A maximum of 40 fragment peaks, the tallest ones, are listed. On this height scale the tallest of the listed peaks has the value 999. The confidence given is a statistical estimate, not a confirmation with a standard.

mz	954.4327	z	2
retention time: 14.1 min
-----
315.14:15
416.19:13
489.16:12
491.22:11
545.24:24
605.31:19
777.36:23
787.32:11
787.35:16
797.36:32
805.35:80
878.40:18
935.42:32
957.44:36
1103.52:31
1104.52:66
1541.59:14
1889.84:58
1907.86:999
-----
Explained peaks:
| m/z | ion |
|---|---|
| 605.31 | y6 |
| 878.40 | y9 |
| 935.42 | y10 |
| 1103.52 | y12 |
| 797.36 | y16 2+ |
| 315.14 | b2 |
| 416.19 | b3 |
| 545.24 | b4 |
| 805.35 | b6 |
| 787.35 | b6-H2O |
| 777.36 | a6 |
| 1907.86 | precursor |
Match: WQTEM[+15.9949]LPAGGTDAGAMQK (probable)
Modified residues: oxidation on M5 | Elemental formula: C80H126N22O28S2 | Monoisotopic mass: 1906.8553 Da | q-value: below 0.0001 | Source protein: Peptidase M42 family protein (Amuc_0867, B2UQG5) | Position in protein: 282-299 | Measured neutral mass: 1906.851 Da | Residues the ladder does not order: W1-Q2, M5-L6, P7-A8, G10-D12, A13-K18

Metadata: The sample was sourced from Akkermansia muciniphila ATCC BAA-835. The sample: strain: ATCC BAA-835; treatment: monoculture; medium: BHI base medium; material: cell pellet; time: 24 h. The proteins underwent trypsin digestion. The instrument used was timsTOF Pro.